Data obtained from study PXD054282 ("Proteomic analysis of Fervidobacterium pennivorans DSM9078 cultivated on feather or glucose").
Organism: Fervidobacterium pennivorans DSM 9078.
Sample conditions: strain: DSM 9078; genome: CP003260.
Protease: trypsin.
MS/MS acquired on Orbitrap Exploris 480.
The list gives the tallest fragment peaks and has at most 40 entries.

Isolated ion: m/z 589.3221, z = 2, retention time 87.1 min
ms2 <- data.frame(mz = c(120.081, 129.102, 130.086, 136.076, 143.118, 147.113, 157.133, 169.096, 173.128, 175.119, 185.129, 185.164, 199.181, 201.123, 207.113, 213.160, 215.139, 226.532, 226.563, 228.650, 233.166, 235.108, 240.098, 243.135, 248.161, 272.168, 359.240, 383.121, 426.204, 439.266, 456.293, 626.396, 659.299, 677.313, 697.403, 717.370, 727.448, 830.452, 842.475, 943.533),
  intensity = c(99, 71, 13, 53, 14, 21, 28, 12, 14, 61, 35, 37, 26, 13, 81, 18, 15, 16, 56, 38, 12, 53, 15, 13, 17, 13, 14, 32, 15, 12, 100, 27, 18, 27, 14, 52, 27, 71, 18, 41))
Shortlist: {"SFIINEIWR": "99%"}
Monoisotopic mass: 1176.6291 Da
Error: +0.4 ppm
Share of listed intensity explained: 35%
Bonds covered: 4 of 8
Source protein: Flavoprotein (Ferpe_0664, H9UB99)
Species: Fervidobacterium pennivorans
Precursor neutral mass: 1176.630 Da
Stretches of unproven order: S1-F2, N5-W8
Assignments:
120.081	imm(F)
175.119	y1
207.113	a2
235.108	b2
717.370	y5
830.452	y6
943.533	y7